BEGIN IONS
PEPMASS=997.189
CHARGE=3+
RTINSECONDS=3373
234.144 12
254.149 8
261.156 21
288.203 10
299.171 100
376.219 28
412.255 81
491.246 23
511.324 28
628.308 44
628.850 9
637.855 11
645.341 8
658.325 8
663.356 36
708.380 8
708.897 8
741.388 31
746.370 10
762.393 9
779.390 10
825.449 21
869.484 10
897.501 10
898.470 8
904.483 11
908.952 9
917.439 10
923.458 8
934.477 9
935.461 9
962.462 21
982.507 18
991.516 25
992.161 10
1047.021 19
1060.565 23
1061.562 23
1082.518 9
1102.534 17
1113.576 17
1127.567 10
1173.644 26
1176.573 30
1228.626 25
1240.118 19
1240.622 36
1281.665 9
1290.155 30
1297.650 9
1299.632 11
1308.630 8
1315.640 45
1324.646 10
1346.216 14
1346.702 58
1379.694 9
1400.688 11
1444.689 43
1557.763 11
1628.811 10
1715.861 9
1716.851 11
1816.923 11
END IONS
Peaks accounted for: y2+ +SK at 234.144 | y4+ +AA at 376.219 | y5+ +D at 491.246 | y6+ +H at 628.308 | y7+ +L at 741.388 | y8+ +K at 869.484 | y10+ +EE at 1127.567 | y11+ +T at 1228.626 | y12+ +S at 1315.640 | y12++ at 658.325 | y13+ +E at 1444.689 | y14+ +L at 1557.763 | y14++ at 779.390 | y15+ +A at 1628.811 | y16+ +S at 1715.861 | y17++ +T at 908.952 | y19++ +YI at 1047.021 | y22++ +KEE at 1240.118 | b2+ +[+57.0215]-LQ at 299.171 | b3+ +L at 412.255 | b4+ +V at 511.324 | b7+ +KEE at 897.501 | b8+ +Y at 1060.565 | b9+ +I at 1173.644 | b10++ +T at 637.855 | y12-H2O+ at 1297.650 | y20-H2O++ at 1102.534 | b10-H2O++ at 628.850 | b12-NH3++ at 708.380 | p-NH3+++ at 991.516 | b8+ M+1 at 1061.562 | y22++ M+1 at 1240.622 | y16+ M+1 at 1716.851
Best match: [+57.0215]-LQLVKEEYITSALESTEEKLHDAASK
Confidence in the match: medium
Precursor neutral mass: 2988.545 Da

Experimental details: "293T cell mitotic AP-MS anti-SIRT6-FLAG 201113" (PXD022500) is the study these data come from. The sample was sourced from Homo sapiens. Sample conditions: strain: HEK293T; material: cells; treatment: paclitaxel (mitotic arrest); time: mitosis; medium: DMEM with 10% fetal bovine serum; extract: anti-FLAG immunoprecipitation, in-gel digest. Protein digestion was performed with trypsin. Acquired on Q Exactive HF with HCD.